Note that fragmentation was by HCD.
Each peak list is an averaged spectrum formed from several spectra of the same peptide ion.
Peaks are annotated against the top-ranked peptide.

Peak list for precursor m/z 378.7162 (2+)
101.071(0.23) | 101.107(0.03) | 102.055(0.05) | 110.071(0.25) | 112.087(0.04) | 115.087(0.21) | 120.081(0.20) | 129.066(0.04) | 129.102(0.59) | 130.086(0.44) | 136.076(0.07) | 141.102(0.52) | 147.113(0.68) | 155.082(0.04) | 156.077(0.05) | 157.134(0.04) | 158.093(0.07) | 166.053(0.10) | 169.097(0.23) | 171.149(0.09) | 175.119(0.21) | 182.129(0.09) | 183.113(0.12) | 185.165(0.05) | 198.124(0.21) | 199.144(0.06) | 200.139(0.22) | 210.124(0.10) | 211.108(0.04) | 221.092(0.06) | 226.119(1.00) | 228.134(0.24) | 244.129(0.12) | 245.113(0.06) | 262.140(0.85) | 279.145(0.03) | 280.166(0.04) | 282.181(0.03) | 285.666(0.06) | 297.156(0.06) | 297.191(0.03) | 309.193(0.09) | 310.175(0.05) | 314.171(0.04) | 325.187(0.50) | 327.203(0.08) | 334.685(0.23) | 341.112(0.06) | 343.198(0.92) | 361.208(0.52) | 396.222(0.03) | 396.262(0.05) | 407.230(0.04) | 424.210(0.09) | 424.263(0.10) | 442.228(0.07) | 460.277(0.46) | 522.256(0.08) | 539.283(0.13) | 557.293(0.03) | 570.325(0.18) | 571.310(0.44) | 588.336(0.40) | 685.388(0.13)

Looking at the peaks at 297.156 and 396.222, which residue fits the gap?
A residue mass of 99.068, that of valine (V), matches the observed gap of 99.066.

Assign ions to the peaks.
int. PQ (226.119), y6^2 (343.198), y2 (262.140), y1 (147.113), y1-H2O (129.102), a2 (141.102), y3 (361.208), int. PQV (325.187), y4 (460.277), y1-NH3 (130.086), y5-NH3 (571.310), y5 (588.336), int. QV (228.134), b2 (169.097), y6-NH3^2 (334.685), immonium Q (101.071), int. QV-CO (200.139), int. PQ-CO (198.124), y5-H2O (570.325), int. PQVVD (539.283), y6 (685.388), y2-H2O (244.129), int. PQVV (424.263), int. VV-CO (171.149), int. QVV (327.203), int. QVVD (442.228), y2-NH3 (245.113), y5-H2O^2 (285.666), b3 (297.156), int. VV (199.144), int. VVD (314.171), b4 (396.222), b3-H2O (279.145), immonium K (101.107)

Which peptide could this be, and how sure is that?
APQVVDK
Estimated confidence: 99%
Next best: none found

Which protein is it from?
Chaperone SurA (surA, P0ABZ6), residues 21 to 27.